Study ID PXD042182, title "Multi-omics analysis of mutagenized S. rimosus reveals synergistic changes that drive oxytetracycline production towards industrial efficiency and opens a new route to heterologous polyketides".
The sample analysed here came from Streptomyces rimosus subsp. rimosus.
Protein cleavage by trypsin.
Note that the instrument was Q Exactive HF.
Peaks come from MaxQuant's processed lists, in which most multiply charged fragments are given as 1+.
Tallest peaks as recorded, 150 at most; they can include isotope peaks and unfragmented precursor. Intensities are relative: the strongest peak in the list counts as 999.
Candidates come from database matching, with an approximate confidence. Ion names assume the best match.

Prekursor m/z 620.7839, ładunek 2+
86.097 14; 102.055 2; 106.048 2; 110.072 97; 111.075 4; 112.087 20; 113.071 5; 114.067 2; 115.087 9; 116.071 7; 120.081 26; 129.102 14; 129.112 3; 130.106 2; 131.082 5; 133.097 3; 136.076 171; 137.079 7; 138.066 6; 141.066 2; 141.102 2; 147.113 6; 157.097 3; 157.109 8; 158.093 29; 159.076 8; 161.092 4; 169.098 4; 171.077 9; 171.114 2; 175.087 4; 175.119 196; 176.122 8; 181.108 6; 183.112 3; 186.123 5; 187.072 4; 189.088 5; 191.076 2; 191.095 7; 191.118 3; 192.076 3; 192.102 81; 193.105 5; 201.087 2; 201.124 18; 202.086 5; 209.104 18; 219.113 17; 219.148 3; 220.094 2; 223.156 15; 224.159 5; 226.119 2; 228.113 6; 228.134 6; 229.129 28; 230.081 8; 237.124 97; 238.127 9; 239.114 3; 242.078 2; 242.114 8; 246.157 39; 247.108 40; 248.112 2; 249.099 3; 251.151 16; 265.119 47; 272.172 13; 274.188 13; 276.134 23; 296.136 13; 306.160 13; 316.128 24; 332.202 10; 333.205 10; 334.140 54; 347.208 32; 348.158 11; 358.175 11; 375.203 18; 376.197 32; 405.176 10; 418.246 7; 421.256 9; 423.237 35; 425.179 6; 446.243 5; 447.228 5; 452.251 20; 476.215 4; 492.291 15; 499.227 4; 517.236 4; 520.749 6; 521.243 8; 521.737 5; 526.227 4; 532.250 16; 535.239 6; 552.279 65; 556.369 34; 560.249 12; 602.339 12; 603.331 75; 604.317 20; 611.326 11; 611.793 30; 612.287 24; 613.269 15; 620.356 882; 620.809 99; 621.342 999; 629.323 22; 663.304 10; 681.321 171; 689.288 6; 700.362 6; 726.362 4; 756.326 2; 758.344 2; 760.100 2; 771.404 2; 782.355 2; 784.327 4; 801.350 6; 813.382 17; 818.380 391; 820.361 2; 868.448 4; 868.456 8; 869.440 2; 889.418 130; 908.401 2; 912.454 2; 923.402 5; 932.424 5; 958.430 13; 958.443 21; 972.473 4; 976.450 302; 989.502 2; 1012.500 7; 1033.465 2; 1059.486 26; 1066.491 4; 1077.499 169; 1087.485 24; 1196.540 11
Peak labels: y1 (175.119), y3 (423.237), y4 (552.279), y5 (681.321), y6 (818.380), y7 (889.418), y8 (976.450), y9 (1077.499), b2 (265.119), b5 (560.249), b6 (689.288), y1-H2O (157.109), y1-NH3 (158.093), y6-NH3 (801.350), y8-H2O (958.443), y9-H2O (1059.486), b2-H2O (247.108), b3-H2O (334.140), b4-H2O (405.176), a2 (237.124), a5 (532.250), int(SA-CO) (131.082), int(SA-H2O) (141.066), int(SA) (159.076), int(TS-CO) (161.092), int(TS-H2O) (171.077), int(AH-CO) (181.108), int(TS) (189.088), int(AH) (209.104), int(SAH) (296.136), int(SAHE) (425.179), immonium E (102.055), immonium H (110.072), immonium R-NH3 (112.087), immonium F (120.081), immonium Y (136.076), immonium H isotope (111.075), immonium Y isotope (137.079), y1 isotope (176.122), a2 isotope (238.127), b2-H2O isotope (248.112)
Match: YTSAHEETFR (confidence 0.99)
PTMs: none
Molecular formula: C54H77N15O19
Error: +1.0 ppm
Protein: Uncharacterized protein (SRIMR7_13465, A0ABY3Z3V8)
Taxon: Streptomyces rimosus
Precursor neutral mass: 1239.553 Da
Order not fixed by the main ion series: T8-F9